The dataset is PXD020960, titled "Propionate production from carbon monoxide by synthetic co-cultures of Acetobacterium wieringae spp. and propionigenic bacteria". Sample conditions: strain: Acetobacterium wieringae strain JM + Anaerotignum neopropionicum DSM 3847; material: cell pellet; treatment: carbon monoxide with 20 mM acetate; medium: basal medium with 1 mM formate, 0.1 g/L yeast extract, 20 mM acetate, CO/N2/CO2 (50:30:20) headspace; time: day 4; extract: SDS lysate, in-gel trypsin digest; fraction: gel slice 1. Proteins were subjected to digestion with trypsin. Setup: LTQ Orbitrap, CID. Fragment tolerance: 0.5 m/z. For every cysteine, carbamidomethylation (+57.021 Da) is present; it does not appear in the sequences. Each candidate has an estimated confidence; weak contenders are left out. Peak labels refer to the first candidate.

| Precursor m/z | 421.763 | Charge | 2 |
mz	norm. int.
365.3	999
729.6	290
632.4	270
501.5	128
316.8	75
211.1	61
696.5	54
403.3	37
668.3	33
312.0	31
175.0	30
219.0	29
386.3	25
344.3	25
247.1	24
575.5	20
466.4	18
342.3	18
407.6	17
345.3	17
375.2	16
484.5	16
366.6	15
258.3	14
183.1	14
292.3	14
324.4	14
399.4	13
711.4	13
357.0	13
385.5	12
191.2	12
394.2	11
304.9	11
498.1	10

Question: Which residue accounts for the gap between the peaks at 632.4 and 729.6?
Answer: A difference of 97.2 is observed; it matches proline (P), residue mass 97.1.

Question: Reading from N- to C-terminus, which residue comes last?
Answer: K, lysine.

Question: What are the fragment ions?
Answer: 501.5 (y5) | 632.4 (y6 +M) | 316.8 (y6++) | 729.6 (y7 +P) | 365.3 (y7++) | 211.1 (b2 +LP) | 696.5 (b7)

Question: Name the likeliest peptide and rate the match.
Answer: LPMGVVVK, 99%

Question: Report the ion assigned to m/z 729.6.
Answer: That's y7 at m/z 729.6, in other words the last 7 residues (PMGVVVK), charge 1+.

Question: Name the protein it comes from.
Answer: CO-methylating acetyl-CoA synthase (ACWI_32100, A0A1F2PDM8, Acetobacterium wieringae), residues 376 to 383; it is shared, with other genes numbering 1.

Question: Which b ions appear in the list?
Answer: b2 and b7.

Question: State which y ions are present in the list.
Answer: y5, y6 and y7.